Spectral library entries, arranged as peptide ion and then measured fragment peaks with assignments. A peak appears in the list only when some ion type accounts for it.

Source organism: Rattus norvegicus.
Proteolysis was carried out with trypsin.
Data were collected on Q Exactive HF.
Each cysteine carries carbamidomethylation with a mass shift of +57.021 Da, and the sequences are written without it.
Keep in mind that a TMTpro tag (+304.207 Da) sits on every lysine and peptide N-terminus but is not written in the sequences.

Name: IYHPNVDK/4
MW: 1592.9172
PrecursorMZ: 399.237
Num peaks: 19
110.07 45 Imm-H
184.11 12 int. PN-CO
212.10 25 int. PN
235.12 6 int. HP
305.21 29 tag ion
311.17 5 int. PNV
349.16 7 int. HPN
451.32 83 y1
548.34 5 y2-H2O
566.35 35 y2
581.36 52 b2
690.43 14 a3
700.41 9 b3-H2O
718.42 100 b3
815.47 5 b4
901.52 30 a5
929.52 99 b5
1000.59 23 a6
1028.59 11 b6
Est. probability: 0.99

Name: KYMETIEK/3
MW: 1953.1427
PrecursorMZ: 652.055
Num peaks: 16
305.21 12 tag ion
451.32 23 y1
580.36 15 y2
693.45 11 y3
737.52 10 b1
794.49 14 y4
900.58 7 b2
923.54 9 y5
1031.62 7 b3
1054.58 8 y6
1160.66 19 b4
1217.64 9 y7
1261.71 25 b5
1374.80 10 b6
1503.84 16 b7
1954.15 100 p
Est. probability: 0.99

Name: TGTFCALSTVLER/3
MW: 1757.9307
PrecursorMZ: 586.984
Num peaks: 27
120.08 72 Imm-F
175.12 22 y1
287.13 6 y2-NH3
304.16 6 y2
400.22 7 y3-NH3
406.26 8 b1
417.25 14 y3
463.28 14 b2
516.31 18 y4
536.34 10 a3
546.32 27 b3-H2O
564.33 74 b3
617.36 31 y5
683.40 14 a4
686.38 7 y6-H2O
693.39 13 b4-H2O
704.39 100 y6
711.40 53 b4
799.47 5 y7-H2O
817.48 51 y7
843.43 8 a5
870.50 5 y8-H2O
871.43 27 b5
888.51 41 y8
914.47 7 a6
942.47 32 b6
1048.55 16 y9
Est. probability: 0.99

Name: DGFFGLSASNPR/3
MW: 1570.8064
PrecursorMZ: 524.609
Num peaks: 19
120.08 100 Imm-F
159.08 4 int. SA
175.12 5 y1
255.15 20 y2-NH3
272.17 10 y2
305.21 17 tag ion
420.24 7 b1
473.25 24 y4
477.26 24 b2
544.28 26 y5
596.34 27 a3
624.33 74 b3
631.32 78 y6
743.40 5 a4
744.40 12 y7
771.40 17 b4
783.41 5 y8-H2O
801.42 28 y8
828.42 55 b5
Est. probability: 0.99

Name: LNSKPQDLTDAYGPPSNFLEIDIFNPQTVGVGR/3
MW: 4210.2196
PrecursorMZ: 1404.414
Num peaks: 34
232.14 7 y2
388.23 20 y4
418.30 11 b1
487.30 8 y5
532.34 7 b2
588.35 9 y6
813.46 67 y8
927.50 30 y9
1023.68 13 a4
1051.68 58 b4
1074.57 35 y10
1187.65 40 y11
1276.79 11 b6
1302.68 42 y12
1391.81 53 b7
1415.76 30 y13
1504.90 15 b8
1544.81 28 y14
1605.94 15 b9
1657.89 21 y15
1702.95 8 b10-H2O
1720.97 100 b10
1792.01 72 b11
1804.96 12 y16
1927.08 22 a12
1955.07 47 b12
1994.08 7 b13-H2O
2012.09 69 b13
2103.09 8 y19
2109.15 8 b14
2183.12 11 y20-NH3
2257.16 7 y21
2407.27 10 b17
2554.34 10 b18
Est. probability: 0.99